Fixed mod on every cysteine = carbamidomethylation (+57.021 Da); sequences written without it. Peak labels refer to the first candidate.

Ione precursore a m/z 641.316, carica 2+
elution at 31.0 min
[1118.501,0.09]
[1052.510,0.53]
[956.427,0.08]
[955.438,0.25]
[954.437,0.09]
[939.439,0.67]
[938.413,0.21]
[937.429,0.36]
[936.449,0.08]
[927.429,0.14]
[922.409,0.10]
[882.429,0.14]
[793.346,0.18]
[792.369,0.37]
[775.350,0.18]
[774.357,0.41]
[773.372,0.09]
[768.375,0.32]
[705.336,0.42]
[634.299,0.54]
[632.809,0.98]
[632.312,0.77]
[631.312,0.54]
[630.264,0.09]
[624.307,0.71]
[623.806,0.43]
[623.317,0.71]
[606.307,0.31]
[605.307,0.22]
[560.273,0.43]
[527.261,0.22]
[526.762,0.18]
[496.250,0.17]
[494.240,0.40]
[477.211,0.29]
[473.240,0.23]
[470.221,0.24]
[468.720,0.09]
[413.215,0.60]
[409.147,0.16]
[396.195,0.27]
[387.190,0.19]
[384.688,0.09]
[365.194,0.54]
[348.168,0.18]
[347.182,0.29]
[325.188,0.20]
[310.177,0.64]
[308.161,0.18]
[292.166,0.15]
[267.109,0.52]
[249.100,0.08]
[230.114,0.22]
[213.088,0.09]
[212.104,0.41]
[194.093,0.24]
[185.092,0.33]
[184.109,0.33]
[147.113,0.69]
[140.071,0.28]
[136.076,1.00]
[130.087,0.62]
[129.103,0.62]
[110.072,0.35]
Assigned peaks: 110.072 [imm(H)], 129.103 [y1-H2O], 130.087 [y1-NH3], 136.076 [imm(Y)], 147.113 [y1], 212.104 [b2-H2O], 213.088 [b2-NH3], 230.114 [b2], 292.166 [y2-H2O], 310.177 [y2], 325.188 [b3-H2O], 384.688 [y6++], 396.195 [b8-H2O++], 470.221 [y8++], 473.240 [y3], 496.250 [b5-H2O], 526.762 [y9++], 527.261 [y9++ iso1], 560.273 [y4], 631.312 [y5], 632.312 [parent-H2O++], 632.809 [parent-NH3++], 634.299 [b6-NH3], 705.336 [b7-NH3], 768.375 [y6], 792.369 [b8-NH3], 922.409 [y8-NH3], 939.439 [y8], 954.437 [b9-H2O], 955.438 [b9-NH3], 1052.510 [y9], 1118.501 [b10-NH3]
Possible peptides:
1) QTIGNHASYYK, firm, 99%
Calculated monoisotopic mass: 1280.6149 Da; Explained intensity: 58%; Bonds covered: 8 of 10; Source protein: 26S proteasome non-ATPase regulatory subunit 13 (PSMD13, Q9UNM6); Residues: 164-174; Organism: Homo sapiens; Measured neutral mass: 1280.617 Da; Stretches of unproven order: Q1-T2, G4-N5

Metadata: Origin (species): Homo sapiens. Method used for fragmentation: HCD.